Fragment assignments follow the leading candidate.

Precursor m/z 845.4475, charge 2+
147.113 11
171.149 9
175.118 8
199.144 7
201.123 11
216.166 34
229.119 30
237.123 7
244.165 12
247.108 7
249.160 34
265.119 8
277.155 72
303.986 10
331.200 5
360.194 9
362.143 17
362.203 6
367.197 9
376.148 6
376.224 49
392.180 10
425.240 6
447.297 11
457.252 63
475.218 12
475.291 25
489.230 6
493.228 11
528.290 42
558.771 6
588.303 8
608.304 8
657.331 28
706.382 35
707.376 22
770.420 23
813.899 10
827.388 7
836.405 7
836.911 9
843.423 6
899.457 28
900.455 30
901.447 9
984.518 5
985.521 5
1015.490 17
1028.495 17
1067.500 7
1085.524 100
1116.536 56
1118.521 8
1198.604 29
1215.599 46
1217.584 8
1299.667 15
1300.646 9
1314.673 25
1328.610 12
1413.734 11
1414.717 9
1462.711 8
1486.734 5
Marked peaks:
y1: 147.113
y3: 367.197
y6: 706.382
y8: 900.455
y9: 1015.490
y10: 1116.536
y10(2+): 558.771
y11: 1215.599
y11(2+): 608.304
y12: 1314.673
y13: 1413.734
y13(2+): 707.376
b2: 277.155
b3: 376.224
b4: 475.291
b9: 984.518
a2: 249.160
a4: 447.297
b9 13C: 985.521
Proposed sequence: YLVVVTDGHPLEGYK, probability 0.99
PTMs: none; Formula: C79H120N18O23; Backbone bonds with an ion: 9 of 14; Neutral mass: 1688.880 Da; Order not shown by the fragments: Y1-L2, G8-H9, P10-E12, G13-Y14
Apparently also in the isolation window: VEYTLGEELEAPGQR (2+), giving y1 175.118, b2 229.119, b3 392.180, y4 457.252, b4 493.228, y5 528.290, y6 657.331, y7 770.420, y8 899.457, y10 1085.524, y11 1198.604, y13 1462.711

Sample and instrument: Organism: Bos taurus. Holstein bull calves were fed a high or moderate plane of nutrition for the first 12 weeks of life. Testes parenchyma proteomes were compared to see how early life nutrition affects testicular development. The sample: material: testes parenchyma. Digest: trypsin. Spectra from Q Exactive, fragmentation method HCD.